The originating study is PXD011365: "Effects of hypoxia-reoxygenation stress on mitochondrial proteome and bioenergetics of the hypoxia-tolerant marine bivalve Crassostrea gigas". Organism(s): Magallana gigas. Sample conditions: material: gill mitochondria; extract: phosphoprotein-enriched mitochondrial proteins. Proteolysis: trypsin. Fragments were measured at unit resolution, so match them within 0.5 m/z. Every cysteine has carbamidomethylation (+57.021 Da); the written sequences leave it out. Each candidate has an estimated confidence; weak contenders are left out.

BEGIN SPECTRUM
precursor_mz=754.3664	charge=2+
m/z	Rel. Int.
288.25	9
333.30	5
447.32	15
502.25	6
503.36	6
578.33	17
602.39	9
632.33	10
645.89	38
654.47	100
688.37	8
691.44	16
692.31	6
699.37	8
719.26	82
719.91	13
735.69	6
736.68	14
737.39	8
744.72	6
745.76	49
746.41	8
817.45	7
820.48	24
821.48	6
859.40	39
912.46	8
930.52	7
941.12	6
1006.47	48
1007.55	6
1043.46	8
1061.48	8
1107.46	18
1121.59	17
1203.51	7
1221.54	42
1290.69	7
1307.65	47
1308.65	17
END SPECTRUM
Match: TVWDWELMNSVK, probability 99%
PTMs: none | Formula: C69H102N16O20S | Theoretical neutral mass: 1506.7177 Da | Precursor mass error: +0.4 ppm | Share of listed intensity explained: 57% | Backbone bonds with an ion: 8 of 11 | Neutral mass: 1506.718 Da
Marked peaks:
333.30 y3
447.32 y4
502.25 b4
578.33 y5
654.47 y10^2
688.37 b5
691.44 y6
692.31 y6 M+1
745.76 precursor-H2O^2
817.45 b6
820.48 y7
821.48 y7 M+1
912.46 b7-H2O
930.52 b7
1006.47 y8
1007.55 y8 M+1
1043.46 b8-H2O
1061.48 b8
1121.59 y9
1290.69 y10-NH3
1307.65 y10
1308.65 y10 M+1